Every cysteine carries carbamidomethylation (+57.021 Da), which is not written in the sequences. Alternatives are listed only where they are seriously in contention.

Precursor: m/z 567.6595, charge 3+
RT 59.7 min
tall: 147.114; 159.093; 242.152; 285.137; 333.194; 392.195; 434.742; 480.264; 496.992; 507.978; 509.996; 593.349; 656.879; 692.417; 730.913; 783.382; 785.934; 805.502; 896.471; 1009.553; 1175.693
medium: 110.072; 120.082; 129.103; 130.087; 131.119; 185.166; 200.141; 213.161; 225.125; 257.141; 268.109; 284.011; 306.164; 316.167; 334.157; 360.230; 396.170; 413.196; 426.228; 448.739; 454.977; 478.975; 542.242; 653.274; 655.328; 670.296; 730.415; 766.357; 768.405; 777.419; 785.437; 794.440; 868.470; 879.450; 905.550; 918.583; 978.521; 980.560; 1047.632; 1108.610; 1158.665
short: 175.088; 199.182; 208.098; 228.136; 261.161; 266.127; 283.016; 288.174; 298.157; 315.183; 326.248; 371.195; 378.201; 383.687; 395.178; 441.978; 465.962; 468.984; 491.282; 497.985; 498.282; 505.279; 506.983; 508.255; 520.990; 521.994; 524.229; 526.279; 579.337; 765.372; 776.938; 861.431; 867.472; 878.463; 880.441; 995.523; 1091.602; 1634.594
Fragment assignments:
mz,ion
147.114,y1
333.194,y2
480.264,y3
593.349,y4
692.417,y5
805.502,y6
918.583,y7
1047.632,y8
1175.693,y9
656.879,y10++
730.415,y11++
794.440,y12++
242.152,b2
526.279,b4
783.382,b6
392.195,b6++
896.471,b7
448.739,b7++
1009.553,b8
505.279,b8++
129.103,y1-H2O
130.087,y1-NH3
315.183,y2-H2O
316.167,y2-NH3
1158.665,y9-NH3
785.437,y12-H2O++
785.934,y12-NH3++
225.125,b2-NH3
765.372,b6-H2O
766.357,b6-NH3
383.687,b6-NH3++
878.463,b7-H2O
879.450,b7-NH3
1091.602,b9-NH3
868.470,a7
185.166,internal LV-CO
213.161,internal LV
257.141,internal FH-CO
261.161,internal LF
266.127,internal HQ
285.137,internal FH
306.164,internal FW-CO
326.248,internal LLV
334.157,internal FW
360.230,internal VLF
371.195,internal QEL
413.196,internal QFH
508.255,internal HQEL
542.242,internal FHQE
110.072,H immonium
120.082,F immonium
159.093,W immonium
730.913,y11++ isotope
Peptide: IQFHQELLVLFWK
Estimated confidence: secure
Not ruled out: none
Calculated mass: 1699.9450 Da; Matched intensity: 74%; Backbone bonds with an ion: 12 of 12; Taxon: Homo sapiens; Observed mass: 1699.957 Da

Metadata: The specimen is from Homo sapiens. Proteins were cut into peptides with trypsin. Fragmentation = HCD.